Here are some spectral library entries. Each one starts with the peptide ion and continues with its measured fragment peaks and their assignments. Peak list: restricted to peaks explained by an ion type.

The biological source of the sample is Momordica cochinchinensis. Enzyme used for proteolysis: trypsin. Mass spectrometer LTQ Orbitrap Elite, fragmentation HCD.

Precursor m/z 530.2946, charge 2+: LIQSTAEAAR
101.071 20 imm Q
158.092 5 y1-NH3
173.092 2 int(TA)
175.119 16 y1
188.103 4 int(QS-CO)
198.087 6 int(QS-H2O)
199.180 86 a2
201.087 5 int(AE)
216.098 3 int(QS)
227.175 10 b2
229.130 3 y2-NH3
242.150 8 int(IQ)
246.156 4 y2
300.167 5 y3-NH3
317.193 20 y3
343.161 2 int(AEAA)
373.169 2 int(TAEA)
408.204 28 y8-H2O²⁺
428.224 3 y4-H2O
446.236 19 y4
517.273 24 y5
600.308 3 y6-H2O
618.321 29 y6
705.353 75 y7
815.399 21 y8-H2O
816.384 25 y8-NH3
833.411 100 y8
Assignment confidence: confident